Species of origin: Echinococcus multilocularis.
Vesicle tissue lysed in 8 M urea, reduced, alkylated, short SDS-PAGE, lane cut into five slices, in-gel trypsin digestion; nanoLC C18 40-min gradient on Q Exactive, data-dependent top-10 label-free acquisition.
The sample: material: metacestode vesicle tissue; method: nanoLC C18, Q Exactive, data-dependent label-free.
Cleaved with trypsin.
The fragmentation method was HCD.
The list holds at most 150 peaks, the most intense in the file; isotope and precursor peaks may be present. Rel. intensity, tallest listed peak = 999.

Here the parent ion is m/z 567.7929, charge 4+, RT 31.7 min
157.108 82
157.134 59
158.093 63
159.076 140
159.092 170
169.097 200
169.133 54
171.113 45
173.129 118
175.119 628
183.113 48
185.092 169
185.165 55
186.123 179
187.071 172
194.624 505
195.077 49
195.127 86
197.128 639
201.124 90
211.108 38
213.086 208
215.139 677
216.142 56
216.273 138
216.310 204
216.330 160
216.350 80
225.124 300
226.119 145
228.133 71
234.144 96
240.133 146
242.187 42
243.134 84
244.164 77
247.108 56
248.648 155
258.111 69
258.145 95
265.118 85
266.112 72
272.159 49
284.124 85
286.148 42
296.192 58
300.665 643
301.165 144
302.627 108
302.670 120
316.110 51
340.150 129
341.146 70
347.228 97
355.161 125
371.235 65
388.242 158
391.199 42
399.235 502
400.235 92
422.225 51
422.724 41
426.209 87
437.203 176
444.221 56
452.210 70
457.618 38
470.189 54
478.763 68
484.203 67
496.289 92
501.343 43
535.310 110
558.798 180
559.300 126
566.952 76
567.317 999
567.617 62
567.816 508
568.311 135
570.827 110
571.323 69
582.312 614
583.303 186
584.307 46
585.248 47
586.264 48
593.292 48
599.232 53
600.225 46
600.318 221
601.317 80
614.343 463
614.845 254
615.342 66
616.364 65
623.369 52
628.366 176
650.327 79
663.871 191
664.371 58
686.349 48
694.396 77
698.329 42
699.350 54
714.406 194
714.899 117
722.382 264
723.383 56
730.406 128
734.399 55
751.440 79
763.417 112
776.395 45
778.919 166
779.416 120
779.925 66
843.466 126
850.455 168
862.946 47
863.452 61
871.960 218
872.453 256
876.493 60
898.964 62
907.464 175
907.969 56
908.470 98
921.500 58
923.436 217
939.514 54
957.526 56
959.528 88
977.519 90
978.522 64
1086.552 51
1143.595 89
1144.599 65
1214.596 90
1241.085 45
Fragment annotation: 157.108 y1-H2O | 158.093 y1-NH3 | 159.076 internal SA | 169.097 internal PA | 173.129 internal TV-CO | 175.119 y1 | 183.113 internal TV-H2O | 185.092 internal DP-CO | 187.071 internal GE | 194.624 y3²⁺ | 195.127 y3²⁺ 13C | 201.124 internal TV | 213.086 internal DP | 215.139 a2 | 216.142 a2 13C | 225.124 b2-H2O | 226.119 internal PAG | 240.133 internal VSA-H2O | 242.187 internal IK | 243.134 b2 | 258.145 internal VSA | 272.159 internal SAI | 284.124 internal DPA | 300.665 y5²⁺ | 301.165 y5²⁺ 13C | 340.150 b3-H2O | 341.146 internal DPAG | 355.161 internal PAGE | 388.242 y3 | 422.225 y7²⁺ | 422.724 y7²⁺ 13C | 426.209 internal PDGR | 437.203 b4-H2O | 478.763 y8²⁺ | 484.203 internal PAGEE | 535.310 y9²⁺ | 570.827 y10²⁺ | 582.312 y5-H2O | 583.303 y5-NH3 | 584.307 y5-NH3 13C | 585.248 internal PAGEET | 600.318 y5 | 601.317 y5 13C | 614.343 y11²⁺ | 614.845 y11²⁺ 13C | 615.342 y11²⁺ 13C2 | 663.871 y12²⁺ | 664.371 y12²⁺ 13C | 698.329 y6-NH3 | 714.406 y13²⁺ | 778.919 y14²⁺ | 779.416 y14²⁺ 13C | 862.946 y16-H2O²⁺ | 863.452 y16-NH3²⁺ | 871.960 y16²⁺ | 898.964 y17-NH3²⁺ | 907.464 y17²⁺ | 907.969 y17²⁺ 13C | 908.470 y17²⁺ 13C2
Call: EIDPAGEETVSAIIKDPDGRR
Certainty: confident, 99%
Mods: none | Molecular formula: C95H158N28O36 | Cleavages seen: 14 of 20 | Protein: Filamin (EmuJ_000859700, A0A068YFL8) | Position in protein: 893-913 | Protein's organism: Echinococcus multilocularis | Measured neutral mass: 2267.142 Da